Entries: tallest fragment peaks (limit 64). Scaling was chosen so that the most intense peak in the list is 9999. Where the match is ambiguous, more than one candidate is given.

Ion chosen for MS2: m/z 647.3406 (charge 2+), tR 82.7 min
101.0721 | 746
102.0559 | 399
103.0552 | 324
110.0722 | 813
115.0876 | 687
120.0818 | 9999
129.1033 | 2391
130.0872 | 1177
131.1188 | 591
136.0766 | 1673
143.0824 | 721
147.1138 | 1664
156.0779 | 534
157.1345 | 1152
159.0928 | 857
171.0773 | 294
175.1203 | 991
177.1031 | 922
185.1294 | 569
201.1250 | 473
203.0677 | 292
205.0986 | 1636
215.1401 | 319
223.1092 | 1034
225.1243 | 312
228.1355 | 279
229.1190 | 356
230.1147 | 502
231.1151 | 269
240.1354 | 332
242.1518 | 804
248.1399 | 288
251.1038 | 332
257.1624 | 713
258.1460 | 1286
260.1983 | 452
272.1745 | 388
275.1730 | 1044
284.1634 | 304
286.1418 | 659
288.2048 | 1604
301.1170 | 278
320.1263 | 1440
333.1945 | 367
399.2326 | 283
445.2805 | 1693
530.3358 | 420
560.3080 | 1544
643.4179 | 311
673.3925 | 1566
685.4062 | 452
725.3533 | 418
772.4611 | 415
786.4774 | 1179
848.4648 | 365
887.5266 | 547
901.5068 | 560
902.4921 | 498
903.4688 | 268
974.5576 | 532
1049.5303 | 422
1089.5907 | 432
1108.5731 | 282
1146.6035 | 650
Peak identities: y1 147.1138, y2 275.1730, y4 445.2805, y5 560.3080, y6 673.3925, y7 786.4774, y8 887.5266, y9 974.5576, y10 1089.5907, y11 1146.6035, b2 205.0986, b3 320.1263, y1-H2O 129.1033, y1-NH3 130.0872, y2-H2O 257.1624, y2-NH3 258.1460, a2 177.1031, internal ID-CO 201.1250, internal DS 203.0677, internal TL 215.1401, internal ID 229.1190, internal IQ 242.1518, internal IDG 286.1418, immonium Q 101.0721, immonium F 120.0818
Candidates, best first:
  FGDSTLIDGIQK - high
PTMs: none
Elemental formula: C57H92N14O20
Calculated monoisotopic mass: 1292.6612 Da
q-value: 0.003
Species: Candida albicans
Precursor neutral mass: 1292.667 Da
Order taken from the database: G9-I10
Probably co-isolated: AASYEEIAQAIK [z=2] - b2 143.0824, b3 230.1147, y2 260.1983, y5 530.3358, y6 643.4179, y7 772.4611, y8 901.5068

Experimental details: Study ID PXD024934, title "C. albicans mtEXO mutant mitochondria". Sample from Candida albicans. Conditions of this sample: material: isolated mitochondria; extract: FASP trypsin digest. Protease used: trypsin. The spectra come from LTQ Orbitrap Elite, and fragmentation was by HCD.